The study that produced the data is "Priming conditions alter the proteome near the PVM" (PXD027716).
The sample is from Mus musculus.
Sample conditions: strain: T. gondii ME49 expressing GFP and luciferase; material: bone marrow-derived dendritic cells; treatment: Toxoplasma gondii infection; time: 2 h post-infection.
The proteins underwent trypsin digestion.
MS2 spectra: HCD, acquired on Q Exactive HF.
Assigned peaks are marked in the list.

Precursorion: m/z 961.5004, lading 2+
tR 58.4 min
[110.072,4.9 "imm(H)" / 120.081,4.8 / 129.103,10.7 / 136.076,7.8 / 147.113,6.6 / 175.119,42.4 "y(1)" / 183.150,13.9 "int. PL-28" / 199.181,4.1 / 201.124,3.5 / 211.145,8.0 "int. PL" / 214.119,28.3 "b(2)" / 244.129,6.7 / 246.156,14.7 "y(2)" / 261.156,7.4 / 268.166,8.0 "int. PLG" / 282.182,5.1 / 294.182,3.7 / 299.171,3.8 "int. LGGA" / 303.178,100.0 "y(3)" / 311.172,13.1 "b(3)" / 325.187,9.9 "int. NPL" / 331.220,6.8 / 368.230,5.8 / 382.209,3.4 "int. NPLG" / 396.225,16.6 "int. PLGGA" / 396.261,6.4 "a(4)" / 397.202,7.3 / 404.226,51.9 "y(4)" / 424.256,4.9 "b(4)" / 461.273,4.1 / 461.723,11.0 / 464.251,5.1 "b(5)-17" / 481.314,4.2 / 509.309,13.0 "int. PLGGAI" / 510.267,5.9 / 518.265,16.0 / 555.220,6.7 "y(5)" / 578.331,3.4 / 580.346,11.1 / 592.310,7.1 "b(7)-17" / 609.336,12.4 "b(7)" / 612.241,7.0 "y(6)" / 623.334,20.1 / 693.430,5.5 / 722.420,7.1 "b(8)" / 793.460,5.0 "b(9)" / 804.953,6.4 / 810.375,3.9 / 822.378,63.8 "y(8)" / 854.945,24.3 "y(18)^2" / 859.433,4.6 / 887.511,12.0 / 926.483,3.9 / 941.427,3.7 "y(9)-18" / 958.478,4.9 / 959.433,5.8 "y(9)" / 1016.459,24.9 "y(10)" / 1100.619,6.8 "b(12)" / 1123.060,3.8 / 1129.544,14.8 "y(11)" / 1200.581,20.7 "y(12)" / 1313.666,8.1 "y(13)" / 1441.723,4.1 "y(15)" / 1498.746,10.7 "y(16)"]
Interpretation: VNPLGGAIALGHPLGC[+47.9847]TGAR
Confidence: highly likely, 90%
PTMs: trioxidation on C16
Molecular formula: C81H136N26O26S
Mass error: +1.2 ppm
Matched intensity: 74%
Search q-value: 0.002
Neutral mass: 1920.986 Da
Order not fixed by the main ion series: V1-N2, G6-A7, P13-L14